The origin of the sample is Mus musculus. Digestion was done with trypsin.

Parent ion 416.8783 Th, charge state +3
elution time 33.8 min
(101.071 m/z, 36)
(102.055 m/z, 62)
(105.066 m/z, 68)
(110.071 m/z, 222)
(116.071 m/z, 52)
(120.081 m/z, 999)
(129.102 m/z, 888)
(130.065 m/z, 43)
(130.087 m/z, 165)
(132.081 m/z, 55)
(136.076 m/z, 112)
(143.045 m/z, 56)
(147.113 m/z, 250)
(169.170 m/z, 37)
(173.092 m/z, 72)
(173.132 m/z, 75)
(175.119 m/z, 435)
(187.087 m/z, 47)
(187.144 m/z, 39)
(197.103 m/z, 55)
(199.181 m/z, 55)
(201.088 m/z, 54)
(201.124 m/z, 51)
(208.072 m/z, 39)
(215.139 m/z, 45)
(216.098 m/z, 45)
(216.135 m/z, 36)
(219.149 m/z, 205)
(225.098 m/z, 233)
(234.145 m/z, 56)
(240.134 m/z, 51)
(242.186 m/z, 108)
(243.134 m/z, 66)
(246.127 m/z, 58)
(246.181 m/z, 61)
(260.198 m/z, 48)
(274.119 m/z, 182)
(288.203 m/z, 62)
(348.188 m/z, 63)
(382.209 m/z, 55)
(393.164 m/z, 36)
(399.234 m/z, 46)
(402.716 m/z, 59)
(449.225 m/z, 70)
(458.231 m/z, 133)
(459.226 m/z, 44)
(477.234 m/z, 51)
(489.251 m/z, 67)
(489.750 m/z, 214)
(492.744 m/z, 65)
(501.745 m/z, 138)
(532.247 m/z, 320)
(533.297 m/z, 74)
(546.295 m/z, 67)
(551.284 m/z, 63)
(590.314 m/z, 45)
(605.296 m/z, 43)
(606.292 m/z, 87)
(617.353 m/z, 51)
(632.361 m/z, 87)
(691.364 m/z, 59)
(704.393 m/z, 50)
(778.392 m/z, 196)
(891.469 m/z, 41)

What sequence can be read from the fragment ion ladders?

A precursor at m/z 416.8783 with charge 3+ means a neutral mass of 1247.613 Da.

The y series goes from the C-terminus, and its starting value is water plus a proton (19.018):
y1 147.113: +128.095 = K
y2 234.145: +87.032 = S
y3 348.188: +114.043 = N
y4 477.234: +129.046 = E
y5 590.314: +113.080 = L/I
y6 691.364: +101.050 = T
y7 778.392: +87.028 = S
Final y -> MH+: 470.23 = residues left unassigned

That gives <gap 470.23>STLENSK; these steps do not settle the rest. I and L are not distinguished.

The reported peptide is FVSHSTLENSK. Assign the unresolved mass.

The gap of 470.23 is FVSH, calculated 470.228.
Total: 1247.615 Da calculated, 1247.613 Da from the precursor.

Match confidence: very strong, 99%
Labelled peaks: imm F at 120.081, y1-H2O at 129.102, y1 at 147.113, imm H at 110.071, a2 at 219.149, y7 at 778.392, y1-NH3 at 130.087, y9++ at 501.745, y8++ at 458.231, y8-H2O++ at 449.225, y9-H2O++ at 492.744, y3 at 348.188, y10++ at 551.284, imm E at 102.055, y6 at 691.364, y2 at 234.145, y4 at 477.234, y5 at 590.314, y4-H2O at 459.226, y2-H2O at 216.135